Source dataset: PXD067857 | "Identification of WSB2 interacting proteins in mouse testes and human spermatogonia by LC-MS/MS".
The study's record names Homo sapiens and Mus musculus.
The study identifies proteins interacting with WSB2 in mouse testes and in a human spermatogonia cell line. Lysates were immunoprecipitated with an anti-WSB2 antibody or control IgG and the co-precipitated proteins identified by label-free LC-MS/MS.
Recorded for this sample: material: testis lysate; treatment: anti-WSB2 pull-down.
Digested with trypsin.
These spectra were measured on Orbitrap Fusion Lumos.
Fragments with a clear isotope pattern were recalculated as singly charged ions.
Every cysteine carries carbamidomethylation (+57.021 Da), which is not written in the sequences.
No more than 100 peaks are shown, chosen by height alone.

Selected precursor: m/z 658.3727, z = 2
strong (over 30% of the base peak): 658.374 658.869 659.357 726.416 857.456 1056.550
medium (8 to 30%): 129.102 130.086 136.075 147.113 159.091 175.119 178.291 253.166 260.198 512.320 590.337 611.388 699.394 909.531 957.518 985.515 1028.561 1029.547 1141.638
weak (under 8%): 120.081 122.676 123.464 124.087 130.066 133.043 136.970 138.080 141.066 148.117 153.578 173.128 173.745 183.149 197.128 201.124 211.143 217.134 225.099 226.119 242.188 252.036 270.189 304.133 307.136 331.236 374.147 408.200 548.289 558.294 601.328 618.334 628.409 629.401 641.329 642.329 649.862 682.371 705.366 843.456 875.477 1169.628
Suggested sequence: LRLEVN[Deamidated]MQALK
Match confidence: very high, 99%
PTMs: deamidation on N6; Formula: C57H102N16O17S; Calculated mass: 1314.7330 Da; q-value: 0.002; Neutral mass: 1314.731 Da; Stretches of unproven order: L1-R2, L3-E4
Annotation:
| m/z | ion |
|---|---|
| 726.416 | b(6)+ |
| 857.456 | b(7)+ |
| 658.374 | precursor++ |
| 1056.550 | b(9)+ |
| 129.102 | y(1)-H2O+ |
| 1028.561 | y(9)-H2O+ |
| 147.113 | y(1)+ |
| 985.515 | b(8)+ |
| 130.086 | y(1)-NH3+ |
| 512.320 | b(4)+ |
| 1141.638 | a(10)+ |
| 957.518 | a(8)+ |
| 590.337 | y(5)+ |
| 260.198 | y(2)+ |
| 1029.547 | y(9)-NH3+ |
| 253.166 | b(2)-NH3+ |
| 611.388 | b(5)+ |
| 331.236 | y(3)+ |
| 1169.628 | b(10)+ |
| 242.188 | y(2)-H2O+ |
| 705.366 | y(6)+ |
| 649.862 | precursor-NH3++ |
| 270.189 | b(2)+ |
| 148.117 | y(1)+ M+1 |